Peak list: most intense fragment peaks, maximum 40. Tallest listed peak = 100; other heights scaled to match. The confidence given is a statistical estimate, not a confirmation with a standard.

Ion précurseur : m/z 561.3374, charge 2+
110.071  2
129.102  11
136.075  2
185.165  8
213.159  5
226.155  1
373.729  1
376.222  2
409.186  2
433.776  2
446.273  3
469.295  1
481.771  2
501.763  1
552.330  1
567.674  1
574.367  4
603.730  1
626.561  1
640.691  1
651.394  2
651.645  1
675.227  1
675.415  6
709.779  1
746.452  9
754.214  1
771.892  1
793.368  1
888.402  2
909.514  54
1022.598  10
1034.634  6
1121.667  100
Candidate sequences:
  VIYATKGITR, 99%
Modified residues: none | Molecular formula: C51H88N14O14 | Monoisotopic mass: 1120.6604 Da | Cleavages seen: 6 of 9 | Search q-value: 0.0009 | Protein: DNA-directed RNA polymerase I subunit RPA1 (POLR1A, O95602) | Taxon: Homo sapiens | Observed mass: 1120.660 Da | Order not fixed by the main ion series: G7-R10
Assigned peaks: 136.08 -> Y immonium; 185.17 -> a2; 213.16 -> b2; 373.73 -> y7²⁺; 376.22 -> b3; 446.27 -> y4; 552.33 -> precursor-H2O²⁺; 574.37 -> y5; 675.42 -> y6; 746.45 -> y7; 909.51 -> y8; 1022.60 -> y9; 1121.67 -> precursor

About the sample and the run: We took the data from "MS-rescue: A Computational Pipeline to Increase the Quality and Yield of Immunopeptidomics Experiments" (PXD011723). Sample source (organism): Homo sapiens. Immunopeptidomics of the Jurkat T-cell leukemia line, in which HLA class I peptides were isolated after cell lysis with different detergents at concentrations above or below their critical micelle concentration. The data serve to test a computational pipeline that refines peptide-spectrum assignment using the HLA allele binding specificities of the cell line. The samples were not digested with a protease. The instrument used was Orbitrap Fusion Lumos.